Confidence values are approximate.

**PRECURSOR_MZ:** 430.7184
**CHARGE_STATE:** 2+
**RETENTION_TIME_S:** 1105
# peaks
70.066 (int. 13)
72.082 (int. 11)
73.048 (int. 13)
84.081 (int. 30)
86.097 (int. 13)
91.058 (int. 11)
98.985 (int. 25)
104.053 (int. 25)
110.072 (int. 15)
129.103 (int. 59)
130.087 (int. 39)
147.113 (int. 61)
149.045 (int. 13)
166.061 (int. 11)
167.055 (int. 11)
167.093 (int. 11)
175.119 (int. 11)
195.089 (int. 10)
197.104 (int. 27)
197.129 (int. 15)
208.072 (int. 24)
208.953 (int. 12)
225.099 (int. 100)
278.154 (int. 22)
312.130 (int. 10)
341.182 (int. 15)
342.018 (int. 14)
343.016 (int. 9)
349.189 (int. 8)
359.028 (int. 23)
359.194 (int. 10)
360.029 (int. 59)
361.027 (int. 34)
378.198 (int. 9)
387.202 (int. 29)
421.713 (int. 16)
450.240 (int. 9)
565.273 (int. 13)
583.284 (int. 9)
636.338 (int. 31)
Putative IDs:
1. SHSVTAMK (prob. 0.99)
Modifications: none | Molecular formula: C35H61N11O12S | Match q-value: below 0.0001 | Taxon: Ectocarpus siliculosus | Observed mass: 859.422 Da | Order taken from the database: none
Marked peaks: 147.113 -> y1; 278.154 -> y2; 349.189 -> y3; 450.240 -> y4; 636.338 -> y6; 387.202 -> y7^2; 225.099 -> b2; 312.130 -> b3; 583.284 -> b6; 129.103 -> y1-18; 130.087 -> y1-17; 378.198 -> y7-18^2; 565.273 -> b6-18; 197.104 -> a2; 421.713 -> p-18^2; 359.194 -> SVTA internal; 72.082 -> imm(V); 84.081 -> imm(K-17); 104.053 -> imm(M); 110.072 -> imm(H)

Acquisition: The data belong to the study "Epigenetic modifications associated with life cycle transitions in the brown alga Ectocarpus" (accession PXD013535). The specimen is from Ectocarpus siliculosus. Conditions of this sample: strain: Ec32; material: histones from isolated nuclei; extract: acid-extracted histones, SDS-PAGE gel band, protease digest. Digestion enzyme: trypsin. MS/MS on Q Exactive HF-X, fragmentation by HCD.